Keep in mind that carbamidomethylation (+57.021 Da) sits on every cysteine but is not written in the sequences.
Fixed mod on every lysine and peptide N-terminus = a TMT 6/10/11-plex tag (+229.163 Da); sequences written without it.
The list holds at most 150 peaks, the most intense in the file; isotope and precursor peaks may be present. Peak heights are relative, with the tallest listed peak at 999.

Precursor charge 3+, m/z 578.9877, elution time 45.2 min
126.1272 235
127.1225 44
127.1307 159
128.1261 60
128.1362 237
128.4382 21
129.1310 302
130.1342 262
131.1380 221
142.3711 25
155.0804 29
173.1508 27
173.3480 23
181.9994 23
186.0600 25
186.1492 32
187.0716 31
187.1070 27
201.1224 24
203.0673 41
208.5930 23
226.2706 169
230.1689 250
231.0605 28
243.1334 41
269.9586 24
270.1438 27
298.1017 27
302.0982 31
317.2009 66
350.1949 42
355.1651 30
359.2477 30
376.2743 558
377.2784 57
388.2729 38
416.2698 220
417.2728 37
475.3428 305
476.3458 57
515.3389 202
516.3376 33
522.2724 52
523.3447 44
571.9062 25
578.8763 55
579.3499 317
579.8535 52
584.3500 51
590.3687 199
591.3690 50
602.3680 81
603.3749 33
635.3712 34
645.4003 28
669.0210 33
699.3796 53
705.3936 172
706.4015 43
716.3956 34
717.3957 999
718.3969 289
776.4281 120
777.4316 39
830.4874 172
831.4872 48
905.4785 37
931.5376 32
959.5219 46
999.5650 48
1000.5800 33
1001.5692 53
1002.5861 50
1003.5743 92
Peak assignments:
* 126.13 = reporter
* 127.12 = reporter
* 127.13 = reporter
* 128.13 = reporter
* 128.14 = reporter
* 129.13 = reporter
* 130.13 = reporter
* 131.14 = reporter
* 187.07 = int AD
* 187.11 = int VS
* 203.07 = int SD
* 230.17 = tag ion
* 231.06 = int DD
* 243.13 = int LE
* 302.10 = int ADD
* 317.20 = b1
* 359.25 = y1-NH3
* 376.27 = y1
* 377.28 = y1 iso1
* 388.27 = a2
* 416.27 = b2
* 417.27 = b2 iso1
* 475.34 = y2
* 476.35 = y2 iso1
* 515.34 = b3
* 516.34 = b3 iso1
* 590.37 = y3
* 591.37 = y3 iso1
* 602.37 = b4
* 603.37 = b4 iso1
* 699.38 = b5-H2O
* 705.39 = y4
* 706.40 = y4 iso1
* 717.40 = b5
* 718.40 = b5 iso1
* 776.43 = y5
* 777.43 = y5 iso1
* 830.49 = b6
* 831.49 = b6 iso1
* 905.48 = y6
* 959.52 = b7
Best hit: SVVSDLEADDVK (confident)
Molecular formula: C69[13C]8H129N15[15N]2O27 | Precursor error: -2.3 ppm | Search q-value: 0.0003 | Source protein: DNA topoisomerase 2-alpha (TOP2A, P11388) | Location: 1374-1385 | Taxon: Homo sapiens | Residues whose order the peaks leave open: none

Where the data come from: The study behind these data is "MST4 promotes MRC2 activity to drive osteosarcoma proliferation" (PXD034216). Organism of origin: Homo sapiens. Digest: trypsin. Run on Orbitrap Fusion, fragmented with HCD.